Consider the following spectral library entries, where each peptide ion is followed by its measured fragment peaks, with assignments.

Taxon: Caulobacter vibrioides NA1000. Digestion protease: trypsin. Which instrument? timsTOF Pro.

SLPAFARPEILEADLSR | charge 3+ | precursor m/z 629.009
346.179 Th, 1.0
373.054 Th, 1.0
375.233 Th, 1.2 <y3>
376.227 Th, 1.0
428.248 Th, 1.1
442.248 Th, 1.4
458.752 Th, 1.1 <y8²⁺>
483.529 Th, 1.0
490.265 Th, 1.2 <y4>
500.272 Th, 1.1
535.286 Th, 1.7
543.301 Th, 2.1
559.321 Th, 2.4
561.296 Th, 2.0 <y5>
570.229 Th, 1.3
578.636 Th, 1.0
598.324 Th, 1.1
687.375 Th, 2.9
690.350 Th, 3.3 <y6>
692.342 Th, 1.9
748.963 Th, 1.0
770.405 Th, 1.3
803.430 Th, 2.2 <y7>
890.478 Th, 1.2 <y16-H2O²⁺>
952.009 Th, 1.3
1369.749 Th, 4.2 <y12>
1516.819 Th, 13.1 <y13>
1587.849 Th, 18.8 <y14>
1684.904 Th, 100.0 <y15>
Probability correct: 0.99